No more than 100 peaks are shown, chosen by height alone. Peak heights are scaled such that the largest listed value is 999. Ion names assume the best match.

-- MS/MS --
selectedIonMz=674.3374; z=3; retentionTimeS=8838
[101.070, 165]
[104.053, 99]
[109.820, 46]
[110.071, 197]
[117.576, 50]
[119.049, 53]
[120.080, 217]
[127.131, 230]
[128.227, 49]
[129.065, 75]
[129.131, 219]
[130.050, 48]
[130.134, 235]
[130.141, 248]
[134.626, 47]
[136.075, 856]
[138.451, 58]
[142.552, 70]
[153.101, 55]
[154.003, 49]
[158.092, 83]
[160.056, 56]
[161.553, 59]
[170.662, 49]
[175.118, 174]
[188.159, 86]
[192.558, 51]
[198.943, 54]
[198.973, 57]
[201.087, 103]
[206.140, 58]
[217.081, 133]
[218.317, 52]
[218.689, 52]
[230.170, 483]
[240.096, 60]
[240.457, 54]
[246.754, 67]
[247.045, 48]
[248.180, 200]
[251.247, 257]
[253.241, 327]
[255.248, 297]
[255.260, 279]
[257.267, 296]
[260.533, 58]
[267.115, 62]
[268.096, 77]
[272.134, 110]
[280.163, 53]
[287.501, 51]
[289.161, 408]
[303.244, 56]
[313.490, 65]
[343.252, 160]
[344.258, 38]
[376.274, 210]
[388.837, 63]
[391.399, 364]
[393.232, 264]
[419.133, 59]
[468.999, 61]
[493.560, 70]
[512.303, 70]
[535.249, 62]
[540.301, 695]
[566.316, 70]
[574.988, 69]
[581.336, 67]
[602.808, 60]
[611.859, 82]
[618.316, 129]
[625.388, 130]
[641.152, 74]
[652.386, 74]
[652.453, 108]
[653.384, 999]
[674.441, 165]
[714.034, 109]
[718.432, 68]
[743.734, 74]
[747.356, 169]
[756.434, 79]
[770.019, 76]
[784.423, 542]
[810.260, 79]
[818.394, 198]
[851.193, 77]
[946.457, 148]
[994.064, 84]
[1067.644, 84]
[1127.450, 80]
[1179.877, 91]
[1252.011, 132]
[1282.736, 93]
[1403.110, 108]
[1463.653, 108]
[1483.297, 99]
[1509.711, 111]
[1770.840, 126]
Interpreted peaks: 101.070 imm Q, 104.053 imm M, 120.080 imm F, 127.131 reporter, 129.131 reporter, 130.134 reporter, 130.141 reporter, 136.075 imm Y, 158.092 y1-NH3+, 175.118 y1+, 201.087 int AE, 217.081 int TD, 230.170 intact tag, 272.134 y2-NH3+, 289.161 y2+, 393.232 b1+, 512.303 a2+, 540.301 b2+, 618.316 y5+, 625.388 a3+, 653.384 b3+, 747.356 y6+, 756.434 a4+, 784.423 b4+, 818.394 y7+, 946.457 y8+
Peptide call: (tmt)-YFLMYQQAELTDNR
Conf.: 99%
Runners-up: none close
Modifications: a TMT 6/10/11-plex tag on the N-terminus
Theoretical neutral mass: 2019.9927 Da
Precursor mass error: -1.2 ppm
Intensity explained: 50%
Bond coverage: 10 of 13
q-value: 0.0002
Order not shown by the fragments: Y5-Q6, L10-D12

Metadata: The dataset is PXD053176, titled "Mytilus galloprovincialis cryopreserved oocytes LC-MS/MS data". organism=Mytilus galloprovincialis. Experimental condition: material: oocytes; multiplexed conditions: seawater control, DMSO 1.5 M, ethylene glycol 1.5 M, each cryoprotectant with flash freezing or monitored slow freezing; fraction: 5. enzyme=trypsin. Acquired on LTQ Orbitrap Elite.